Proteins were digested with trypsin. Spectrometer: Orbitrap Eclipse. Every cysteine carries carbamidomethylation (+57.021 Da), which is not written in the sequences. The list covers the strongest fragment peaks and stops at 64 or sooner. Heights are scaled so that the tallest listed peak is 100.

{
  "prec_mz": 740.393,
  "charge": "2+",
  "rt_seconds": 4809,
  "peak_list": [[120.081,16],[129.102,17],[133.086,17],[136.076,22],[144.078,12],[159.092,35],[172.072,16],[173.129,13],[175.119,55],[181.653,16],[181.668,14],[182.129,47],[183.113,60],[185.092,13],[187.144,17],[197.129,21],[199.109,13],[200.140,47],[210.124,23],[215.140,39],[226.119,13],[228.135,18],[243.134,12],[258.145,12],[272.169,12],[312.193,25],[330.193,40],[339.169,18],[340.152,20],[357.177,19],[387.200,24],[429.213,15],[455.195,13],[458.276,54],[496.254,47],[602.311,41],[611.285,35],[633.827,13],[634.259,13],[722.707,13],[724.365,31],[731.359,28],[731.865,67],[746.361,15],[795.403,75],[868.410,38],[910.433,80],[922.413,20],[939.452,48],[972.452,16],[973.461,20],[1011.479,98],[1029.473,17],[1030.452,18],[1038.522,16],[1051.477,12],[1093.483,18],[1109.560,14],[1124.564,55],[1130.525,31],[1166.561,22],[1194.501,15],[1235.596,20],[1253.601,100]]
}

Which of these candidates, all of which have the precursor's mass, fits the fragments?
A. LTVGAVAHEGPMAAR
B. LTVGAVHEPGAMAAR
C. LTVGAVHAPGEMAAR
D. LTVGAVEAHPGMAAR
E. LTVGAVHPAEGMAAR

A
In terms of matched b and y ions, the counts are 9 for A, 6 for B, 7 for C, 7 for D and 6 for E.

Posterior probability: 0.99
Marked peaks: 175.119 (y1), 939.452 (y9), 602.311 (y6), 215.140 (b2), 868.410 (y8), 731.359 (y7), 1166.561 (y12), 197.129 (b2-H2O), 922.413 (y9-NH3), 357.177 (y7-H2O++), 187.144 (a2), 1038.522 (y10), 1109.560 (y11), 258.145 (int. TVG)
Probably mixed in: QVELTDAIDTYGR, 2+, precursor 740.87. Ions: 228.135 (b2), 496.254 (y4), 611.285 (y5), 724.365 (y6), 795.403 (y7), 910.433 (y8), 1011.479 (y9), 1124.564 (y10), 1253.601 (y11)